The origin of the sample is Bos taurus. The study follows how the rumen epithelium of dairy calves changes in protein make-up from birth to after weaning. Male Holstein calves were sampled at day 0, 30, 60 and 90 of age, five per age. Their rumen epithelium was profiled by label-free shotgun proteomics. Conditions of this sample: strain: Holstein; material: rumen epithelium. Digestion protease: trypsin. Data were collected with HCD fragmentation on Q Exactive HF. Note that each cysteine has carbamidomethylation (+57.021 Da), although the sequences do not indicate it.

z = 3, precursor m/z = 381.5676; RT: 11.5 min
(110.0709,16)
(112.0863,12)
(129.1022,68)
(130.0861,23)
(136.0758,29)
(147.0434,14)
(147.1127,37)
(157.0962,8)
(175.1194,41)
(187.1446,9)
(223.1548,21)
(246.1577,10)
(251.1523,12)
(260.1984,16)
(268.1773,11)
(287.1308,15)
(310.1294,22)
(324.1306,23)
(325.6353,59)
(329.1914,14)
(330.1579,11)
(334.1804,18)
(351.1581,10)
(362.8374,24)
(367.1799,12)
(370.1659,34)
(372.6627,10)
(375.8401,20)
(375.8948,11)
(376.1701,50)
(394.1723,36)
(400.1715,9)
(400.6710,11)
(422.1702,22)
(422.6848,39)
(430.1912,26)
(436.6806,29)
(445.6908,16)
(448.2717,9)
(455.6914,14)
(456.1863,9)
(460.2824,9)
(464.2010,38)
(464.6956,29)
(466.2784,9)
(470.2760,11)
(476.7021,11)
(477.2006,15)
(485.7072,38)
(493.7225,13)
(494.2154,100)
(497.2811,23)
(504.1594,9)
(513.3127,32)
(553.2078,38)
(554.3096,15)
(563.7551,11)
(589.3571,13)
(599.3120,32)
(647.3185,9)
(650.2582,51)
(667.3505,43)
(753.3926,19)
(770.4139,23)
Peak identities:
Imm-R-NH3	112.0863
y1-H2O	129.1022
y1-NH3	130.0861
y1	147.1127
y3++	187.1446
y2	260.1984
b2-NH3	268.1773
parent-NH3+++	375.8948
b4-NH3	466.2784
y5	589.3571
b7-NH3	753.3926
b7	770.4139
What it could be:
#1 KRPTASEILK: 0.90
Modifications: none
Calculated monoisotopic mass: 1141.6819 Da
Precursor mass error: -0.8 ppm
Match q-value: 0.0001
Measured neutral mass: 1141.681 Da